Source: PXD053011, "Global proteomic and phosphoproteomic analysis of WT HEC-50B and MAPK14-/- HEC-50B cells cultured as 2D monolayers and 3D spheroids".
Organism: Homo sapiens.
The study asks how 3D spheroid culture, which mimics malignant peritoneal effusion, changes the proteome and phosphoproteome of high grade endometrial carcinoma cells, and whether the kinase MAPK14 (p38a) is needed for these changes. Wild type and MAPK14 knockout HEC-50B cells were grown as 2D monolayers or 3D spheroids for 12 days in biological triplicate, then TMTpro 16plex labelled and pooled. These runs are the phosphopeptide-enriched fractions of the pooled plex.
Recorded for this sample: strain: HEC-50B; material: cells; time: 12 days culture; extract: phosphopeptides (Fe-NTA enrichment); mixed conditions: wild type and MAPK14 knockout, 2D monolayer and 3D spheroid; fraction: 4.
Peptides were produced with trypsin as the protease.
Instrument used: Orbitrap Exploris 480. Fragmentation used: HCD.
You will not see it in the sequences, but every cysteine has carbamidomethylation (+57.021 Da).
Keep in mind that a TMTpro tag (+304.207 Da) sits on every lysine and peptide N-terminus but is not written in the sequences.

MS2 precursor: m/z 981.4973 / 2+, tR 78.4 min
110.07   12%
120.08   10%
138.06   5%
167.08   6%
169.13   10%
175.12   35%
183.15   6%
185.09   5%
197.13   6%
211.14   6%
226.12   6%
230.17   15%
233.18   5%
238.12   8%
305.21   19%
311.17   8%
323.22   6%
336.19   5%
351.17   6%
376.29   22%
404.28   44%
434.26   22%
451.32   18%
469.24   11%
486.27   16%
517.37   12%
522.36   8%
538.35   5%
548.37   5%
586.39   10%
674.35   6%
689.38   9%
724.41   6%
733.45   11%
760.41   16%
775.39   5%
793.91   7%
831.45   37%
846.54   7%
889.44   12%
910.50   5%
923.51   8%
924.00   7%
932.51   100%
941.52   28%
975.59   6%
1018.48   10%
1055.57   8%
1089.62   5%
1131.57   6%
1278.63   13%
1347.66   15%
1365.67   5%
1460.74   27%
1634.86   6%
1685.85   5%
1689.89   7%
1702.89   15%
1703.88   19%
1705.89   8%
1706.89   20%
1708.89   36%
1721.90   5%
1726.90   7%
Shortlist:
- VIS[Phospho]FIENTSTPVDR (0.99)
Molecular formula: C77[13C]7H138N19[15N]2O30P | Explained intensity: 51% | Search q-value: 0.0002 | Taxon: Homo sapiens | Observed mass: 1960.980 Da | Order not shown by the fragments: S9-T10, P11-D13
Fragment annotation: 120.08 [imm(F)] | 169.13 [int PV-CO] | 175.12 [y_1] | 197.13 [int PV] | 305.21 [cleaved tag] | 376.29 [a_1] | 404.28 [b_1] | 469.24 [y_4-NH3] | 486.27 [y_4] | 517.37 [b_2] | 586.39 [b_3-H3PO4] | 674.35 [y_6] | 733.45 [b_4-H3PO4] | 775.39 [y_7] | 846.54 [b_5-H3PO4] | 889.44 [y_8] | 932.51 [precursor-H3PO4^2] | 975.59 [b_6-H3PO4] | 1018.48 [y_9] | 1089.62 [b_7-H3PO4] | 1131.57 [y_10] | 1278.63 [y_11] | 1347.66 [y_12-H3PO4] | 1460.74 [y_13-H3PO4] | 1689.89 [b_13-H3PO4]